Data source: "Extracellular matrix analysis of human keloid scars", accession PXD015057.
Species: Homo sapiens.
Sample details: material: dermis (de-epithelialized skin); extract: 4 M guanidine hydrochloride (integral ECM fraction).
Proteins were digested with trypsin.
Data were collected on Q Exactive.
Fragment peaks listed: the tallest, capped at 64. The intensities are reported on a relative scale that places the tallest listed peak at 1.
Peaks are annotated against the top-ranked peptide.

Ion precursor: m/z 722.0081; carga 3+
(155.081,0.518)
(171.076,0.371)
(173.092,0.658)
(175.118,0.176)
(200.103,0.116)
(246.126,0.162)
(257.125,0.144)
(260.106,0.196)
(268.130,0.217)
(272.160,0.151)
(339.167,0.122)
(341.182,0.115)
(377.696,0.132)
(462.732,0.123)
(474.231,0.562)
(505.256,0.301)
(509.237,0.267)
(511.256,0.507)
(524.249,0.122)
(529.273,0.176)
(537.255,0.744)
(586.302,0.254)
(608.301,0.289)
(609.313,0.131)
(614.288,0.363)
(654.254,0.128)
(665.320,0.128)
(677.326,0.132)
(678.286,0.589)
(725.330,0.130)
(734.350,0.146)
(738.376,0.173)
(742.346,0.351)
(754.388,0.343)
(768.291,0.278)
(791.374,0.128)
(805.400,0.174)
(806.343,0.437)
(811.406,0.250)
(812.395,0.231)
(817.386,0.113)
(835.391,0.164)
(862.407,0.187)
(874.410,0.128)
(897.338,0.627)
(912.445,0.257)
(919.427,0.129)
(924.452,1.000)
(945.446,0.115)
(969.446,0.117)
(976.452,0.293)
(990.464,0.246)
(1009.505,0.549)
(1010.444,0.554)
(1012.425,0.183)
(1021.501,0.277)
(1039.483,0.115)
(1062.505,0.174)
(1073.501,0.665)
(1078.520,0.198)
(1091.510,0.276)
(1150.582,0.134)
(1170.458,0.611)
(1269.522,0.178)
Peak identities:
- 175.118: y1
- 200.103: b3
- 257.125: b4
- 268.130: internal GPP[Oxidation]
- 339.167: internal AGPP[Oxidation]
- 474.231: y4
- 505.256: y10-64^2+
- 509.237: internal P[Oxidation]GPP[Oxidation]GA
- 524.249: b7
- 537.255: y10^2+
- 614.288: y6-64
- 678.286: y6
- 734.350: b9
- 742.346: y7-64
- 791.374: b10
- 806.343: y7
- 862.407: b11
- 919.427: y8
- 945.446: y20-18^2+
- 976.452: y9
- 990.464: b13
- 1009.505: y10-64
- 1073.501: y10
- 1091.510: b14
Rank 1: GAAGPP[Oxidation]GPP[Oxidation]GAAGTPGLQGM[Oxidation]P[Oxidation]GER, fair
Measured neutral mass: 2163.002 Da